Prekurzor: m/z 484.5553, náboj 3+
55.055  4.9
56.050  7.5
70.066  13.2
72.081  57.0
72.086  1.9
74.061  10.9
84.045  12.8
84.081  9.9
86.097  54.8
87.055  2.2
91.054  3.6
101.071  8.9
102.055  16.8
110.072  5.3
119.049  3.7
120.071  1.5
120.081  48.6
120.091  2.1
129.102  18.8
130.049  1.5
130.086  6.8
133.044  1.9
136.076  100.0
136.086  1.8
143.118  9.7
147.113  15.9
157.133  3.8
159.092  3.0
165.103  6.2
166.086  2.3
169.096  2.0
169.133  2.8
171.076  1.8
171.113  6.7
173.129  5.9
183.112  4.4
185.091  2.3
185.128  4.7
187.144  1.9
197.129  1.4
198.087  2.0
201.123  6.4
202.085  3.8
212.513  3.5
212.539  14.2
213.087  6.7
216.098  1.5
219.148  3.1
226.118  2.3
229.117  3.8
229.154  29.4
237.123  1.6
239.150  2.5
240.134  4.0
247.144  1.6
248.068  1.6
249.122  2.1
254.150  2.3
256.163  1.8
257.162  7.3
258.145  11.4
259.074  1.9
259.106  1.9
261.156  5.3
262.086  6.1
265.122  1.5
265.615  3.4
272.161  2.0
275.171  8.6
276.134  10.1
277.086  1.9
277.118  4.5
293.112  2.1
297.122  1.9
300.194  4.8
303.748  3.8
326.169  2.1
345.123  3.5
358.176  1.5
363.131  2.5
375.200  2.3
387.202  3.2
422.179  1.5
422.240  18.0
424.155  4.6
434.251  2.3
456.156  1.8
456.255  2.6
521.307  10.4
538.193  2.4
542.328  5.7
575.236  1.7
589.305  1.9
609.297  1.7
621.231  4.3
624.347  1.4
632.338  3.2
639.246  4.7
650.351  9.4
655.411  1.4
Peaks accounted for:
72.081: Imm-V
74.061: y_1++
84.045: Imm-E-H2O
84.081: Imm-K-NH3
87.055: Imm-N
101.071: Imm-Q
102.055: Imm-E
120.081: Imm-F
129.102: y_1-H2O
130.086: y_1-NH3
136.076: Imm-Y
147.113: y_1
198.087: internal NT-H2O
201.123: internal EV-CO
216.098: internal NT
219.148: internal VF-CO
229.117: internal EV
247.144: internal VF
249.122: a_2
257.162: y_2-H2O
258.145: y_2-NH3
259.074: internal EM(+15.99)-H2O
259.106: b_2-H2O
261.156: y_4++
262.086: internal M(+15.99)N
275.171: y_2
276.134: internal FQ
277.086: internal EM(+15.99)
277.118: b_2
293.112: internal YE
345.123: internal M(+15.99)NT-H2O
363.131: internal M(+15.99)NT
375.200: internal VFQ
422.240: y_3
424.155: b_3
521.307: y_4
538.193: b_4
621.231: b_5-H2O
632.338: y_5-H2O
639.246: b_5
650.351: y_5
Candidate sequences: {"FEM(+15.99)NTYEVFQK": "99%"}
Formula: C66H94N14O21S
Monoisotopic mass: 1450.6439 Da
Error: +0.1 ppm
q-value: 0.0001
Source protein: Threonine dehydrogenase or Mannitol dehydrogenase (Mdh) (FTRO_0013510, A0A3F3GZ18)
Protein's organism: Fructobacillus tropaeoli
Observed mass: 1450.644 Da
Order taken from the database: F1-E2

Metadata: Organism(s): Fructobacillus tropaeoli. Sample conditions: strain: CRL 2034; material: cell-free extract; medium: MRSf; time: 24 h growth; extract: size-exclusion chromatography selenium peak fraction, trypsin digest. The peptides come from proteins digested with trypsin. Precursors were fragmented using HCD; instrument: Q Exactive HF.